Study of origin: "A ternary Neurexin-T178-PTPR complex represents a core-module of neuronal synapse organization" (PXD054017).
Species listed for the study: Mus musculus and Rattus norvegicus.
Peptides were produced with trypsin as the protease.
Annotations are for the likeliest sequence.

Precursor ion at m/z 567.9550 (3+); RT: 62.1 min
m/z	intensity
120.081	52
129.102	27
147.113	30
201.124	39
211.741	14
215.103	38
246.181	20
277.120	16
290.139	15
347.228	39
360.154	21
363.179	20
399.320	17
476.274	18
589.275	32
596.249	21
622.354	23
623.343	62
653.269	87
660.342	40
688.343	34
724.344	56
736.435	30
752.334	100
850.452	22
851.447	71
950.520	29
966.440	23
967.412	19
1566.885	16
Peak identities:
147.113 y1
246.181 y2
347.228 y3
476.274 y4
623.343 y5
736.435 y6
851.447 y7
950.520 y8
596.249 b4
653.269 b5
752.334 b6
966.440 b8
129.102 y1-H2O
589.275 b5-CH4SO
688.343 b6-CH4SO
724.344 a6
201.124 int TV
215.103 int VD
277.120 int FQ[Deamidated]
120.081 imm F
Sequence: M[Oxidation]RYEGVVDIFQ[Deamidated]TVK 0.99
Elemental formula: C76H120N18O24S
Intensity explained: 80%
Backbone bonds with an ion: 10 of 13
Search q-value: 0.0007
Residues whose order the peaks leave open: M1-E4